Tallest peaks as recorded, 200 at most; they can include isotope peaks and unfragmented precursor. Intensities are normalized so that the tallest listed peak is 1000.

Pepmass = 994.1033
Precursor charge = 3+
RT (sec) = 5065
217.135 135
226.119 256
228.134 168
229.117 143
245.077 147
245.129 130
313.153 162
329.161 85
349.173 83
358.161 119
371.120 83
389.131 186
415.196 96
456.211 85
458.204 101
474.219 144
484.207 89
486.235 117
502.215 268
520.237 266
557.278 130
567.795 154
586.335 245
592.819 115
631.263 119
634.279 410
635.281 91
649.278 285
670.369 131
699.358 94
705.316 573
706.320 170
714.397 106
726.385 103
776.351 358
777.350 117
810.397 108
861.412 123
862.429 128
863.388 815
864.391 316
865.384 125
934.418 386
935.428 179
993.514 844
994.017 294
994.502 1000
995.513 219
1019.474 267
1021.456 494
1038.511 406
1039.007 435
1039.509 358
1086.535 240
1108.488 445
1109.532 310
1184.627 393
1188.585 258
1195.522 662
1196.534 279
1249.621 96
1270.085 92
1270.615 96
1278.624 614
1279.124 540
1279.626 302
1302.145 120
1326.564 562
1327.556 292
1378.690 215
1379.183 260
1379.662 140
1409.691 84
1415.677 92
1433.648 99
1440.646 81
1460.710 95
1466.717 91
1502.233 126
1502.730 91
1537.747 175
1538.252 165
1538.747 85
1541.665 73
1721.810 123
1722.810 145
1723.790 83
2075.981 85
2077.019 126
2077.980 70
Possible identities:
* GSDELFSTCVSNGPFIMSSSASAANGNDSK (secure)
PTMs: none
Chemical formula: C122H190N34O49S2
Mass error: +0.6 ppm
Cleavages seen: 15 of 29
Protein match: Polypyrimidine tract-binding protein 1 (Ptbp1, P17225)
Location: 15-44
Observed mass: 2979.288 Da
Order not shown by the fragments: G1-E4, S7-F15, G26-N27, D28-K30
Interpreted peaks: 349.173 (y3 +DSK); 520.237 (y5 +GN); 634.279 (y6 +N); 705.316 (y7 +A); 776.351 (y8 +A); 863.388 (y9 +S); 934.418 (y10 +A); 1021.456 (y11 +S); 1108.488 (y12 +S); 1195.522 (y13 +S); 1326.564 (y14 +M); 389.131 (b4); 502.215 (b5 +L); 649.278 (b6 +F); 1541.665 (b15); 371.120 (b4-H2O); 484.207 (b5-H2O); 474.219 (a5); 217.135 (PF-CO internal); 245.077 (DE internal); 245.129 (PF internal); 358.161 (DEL internal); 635.281 (y6 isotope); 706.320 (y7 isotope); 777.350 (y8 isotope); 864.391 (y9 isotope); 935.428 (y10 isotope); 1196.534 (y13 isotope)

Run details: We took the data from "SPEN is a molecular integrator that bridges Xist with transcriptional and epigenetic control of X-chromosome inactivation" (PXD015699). The analysed material came from Mus musculus. Proteolytic enzyme: trypsin. MS2 spectra: HCD, acquired on Q Exactive HF-X.